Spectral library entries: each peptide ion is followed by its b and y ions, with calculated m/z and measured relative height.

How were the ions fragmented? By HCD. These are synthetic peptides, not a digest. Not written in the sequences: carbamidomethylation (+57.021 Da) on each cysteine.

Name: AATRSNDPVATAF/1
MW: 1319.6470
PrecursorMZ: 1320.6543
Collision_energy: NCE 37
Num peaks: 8
143.081 25 b2
237.123 12 y2
244.129 33 b3
400.230 89 b4
487.262 27 b5
601.305 55 b6
605.329 11 y6
716.332 999 b7

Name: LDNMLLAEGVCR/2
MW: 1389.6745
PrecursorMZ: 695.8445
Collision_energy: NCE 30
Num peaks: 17
175.119 50 y1
229.118 75 b2
335.150 62 y2
343.161 370 b3
434.218 38 y3
474.202 165 b4
491.239 297 y4
587.286 98 b5
620.282 277 y5
639.302 69 y11 2+
691.319 757 y6
700.370 12 b6
804.403 999 y7
917.487 513 y8
1048.528 119 y9
1162.571 59 y10
1277.598 52 y11

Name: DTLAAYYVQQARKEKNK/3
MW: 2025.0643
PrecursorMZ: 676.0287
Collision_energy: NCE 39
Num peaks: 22
147.113 217 y1
217.082 999 b2
261.156 614 y2
330.166 429 b3
389.251 200 y3
401.203 304 b4
472.240 41 b5
518.293 115 y4
565.325 117 y9 2+
614.860 264 y10 2+
646.388 64 y5
696.391 417 y11 2+
777.923 306 y12 2+
802.489 104 y6
813.442 369 y13 2+
848.960 363 y14 2+
873.526 281 y7
905.502 72 y15 2+
1001.585 383 y8
1129.644 464 y9
1228.712 361 y10
1391.775 101 y11

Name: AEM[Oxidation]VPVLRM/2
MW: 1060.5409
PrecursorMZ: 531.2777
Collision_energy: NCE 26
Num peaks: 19
150.058 13 y1
201.087 69 b2
306.159 46 y2
308.186 26 y5 2+
348.122 381 b3
357.720 2 y6 2+
419.243 15 y3
431.238 81 y7 2+
447.191 144 b4
456.752 22 b8 2+
495.759 22 y8 2+
518.312 18 y4
544.244 6 b5
615.365 999 y5
643.312 9 b6
714.433 181 y6
756.396 11 b7
861.469 135 y7
912.497 4 b8

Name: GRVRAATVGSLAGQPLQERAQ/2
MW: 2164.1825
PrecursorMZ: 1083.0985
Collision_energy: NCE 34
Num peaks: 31
147.076 110 y1
214.130 184 b2
313.198 62 b3
374.215 999 y3
469.299 260 b4
503.257 210 y4
631.316 181 y5
662.876 161 b14 2+
711.402 98 b15 2+
831.974 145 b17 2+
841.453 559 y7
868.511 93 b9
896.495 207 b18 2+
927.003 102 y18 2+
969.511 125 y8
974.545 371 b19 2+
976.537 244 y19 2+
1010.064 564 b20 2+
1026.533 266 y9
1054.588 403 y20 2+
1097.570 274 y10
1210.654 138 y11
1324.744 141 b14
1354.707 303 y13
1453.776 203 y14
1534.881 81 b16
1554.823 124 y15
1625.861 175 y16
1662.940 78 b17
1696.898 323 y17
1791.982 107 b18

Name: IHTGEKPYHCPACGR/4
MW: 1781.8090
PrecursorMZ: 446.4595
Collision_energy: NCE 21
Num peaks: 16
251.150 508 b2
280.634 357 y5 2+
360.649 355 y6 2+
373.160 378 y9 3+
392.171 441 y3
408.526 372 b10 3+
440.877 900 b11 3+
463.208 162 y4
464.556 318 b12 3+
477.880 201 y12 3+
511.563 999 y13 3+
532.270 393 b9 2+
538.262 185 b5
557.249 959 y14 3+
559.237 559 y9 2+
560.261 746 y5

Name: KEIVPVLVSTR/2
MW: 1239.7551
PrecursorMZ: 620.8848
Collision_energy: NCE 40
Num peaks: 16
175.119 100 y1
258.145 120 b2
276.167 24 y2
363.199 35 y3
371.229 112 b3
386.240 18 y7 2+
462.267 39 y4
470.297 73 b4
567.350 3 b5
575.351 68 y5
674.420 50 y6
771.472 999 y7
870.541 185 y8
965.603 6 b9
983.625 183 y9
1112.667 107 y10

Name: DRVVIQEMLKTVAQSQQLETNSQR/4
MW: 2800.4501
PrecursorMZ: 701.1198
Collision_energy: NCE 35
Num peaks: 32
175.119 893 y1
272.135 47 b2
303.178 91 y2
356.211 75 b6 2+
371.204 79 b3
390.210 174 y3
420.732 95 b7 2+
470.272 261 b4
486.253 43 b8 2+
488.246 27 y8 2+
504.252 225 y4
566.978 58 b15 3+
573.299 100 y15 3+
583.356 317 b5
605.300 690 y5
606.842 28 b10 2+
652.351 98 b17 3+
690.045 68 b18 3+
706.900 161 b12 2+
711.415 218 b6
734.343 999 y6
742.419 189 b13 2+
806.448 108 b14 2+
840.457 260 b7
847.427 712 y7
849.964 62 b15 2+
859.445 273 y15 2+
913.993 82 b16 2+
971.498 194 b8
975.485 356 y8
1084.582 276 b9
1212.677 41 b10

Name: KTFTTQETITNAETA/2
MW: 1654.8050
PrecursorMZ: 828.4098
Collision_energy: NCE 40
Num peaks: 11
191.103 999 y2
230.150 137 b2
377.218 100 b3
478.266 89 b4
576.301 60 b10 2+
579.314 143 b5
668.841 79 b12 2+
707.372 189 b6
836.415 338 b7
937.463 403 b8
1050.547 151 b9